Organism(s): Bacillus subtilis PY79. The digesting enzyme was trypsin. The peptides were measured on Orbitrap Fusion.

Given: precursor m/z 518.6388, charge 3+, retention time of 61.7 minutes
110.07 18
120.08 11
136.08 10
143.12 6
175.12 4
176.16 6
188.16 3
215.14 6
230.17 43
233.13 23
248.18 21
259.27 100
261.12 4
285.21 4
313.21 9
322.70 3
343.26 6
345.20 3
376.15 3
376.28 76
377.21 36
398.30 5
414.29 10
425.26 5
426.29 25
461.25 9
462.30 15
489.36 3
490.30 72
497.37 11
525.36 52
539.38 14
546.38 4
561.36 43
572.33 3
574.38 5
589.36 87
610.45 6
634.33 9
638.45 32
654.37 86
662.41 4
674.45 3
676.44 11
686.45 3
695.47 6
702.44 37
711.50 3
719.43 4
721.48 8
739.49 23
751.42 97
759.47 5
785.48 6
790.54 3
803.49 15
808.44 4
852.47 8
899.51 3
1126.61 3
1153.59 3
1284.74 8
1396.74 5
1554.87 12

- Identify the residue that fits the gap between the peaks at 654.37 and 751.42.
  Gap of 97.05 observed, consistent with residue mass 97.05 for proline (P).

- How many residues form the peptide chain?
  Residue count: 9.

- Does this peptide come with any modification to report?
  Yes, report a TMT 6/10/11-plex tag on the N-terminus, oxidation on M1 and a TMT 6/10/11-plex tag on K9.

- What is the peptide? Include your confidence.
  [TMT6plex]-M[Oxidation]LVITPYDK[TMT6plex] (prob. 99%)

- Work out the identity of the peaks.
  136.08 immonium Y
215.14 internal IT
230.17 whole tag
233.13 internal PY-CO
261.12 internal PY
376.15 internal PYD
376.28 y1
377.21 b1
426.29 b2-CH4SO
462.30 a2
525.36 b3-CH4SO
561.36 a3
589.36 b3
638.45 b4-CH4SO
654.37 y3
674.45 a4
702.44 b4
739.49 b5-CH4SO
751.42 y4
785.48 b5-H2O
803.49 b5
852.47 y5

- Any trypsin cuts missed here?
  There are none.

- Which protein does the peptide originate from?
  Ribosome-recycling factor (frr, P81101), residues 64 to 72.

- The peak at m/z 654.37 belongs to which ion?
  Assignment for m/z 654.37: y3, i.e. the last 3 residues (YDK), charge 1+.

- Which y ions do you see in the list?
  y1, y3, y4 and y5.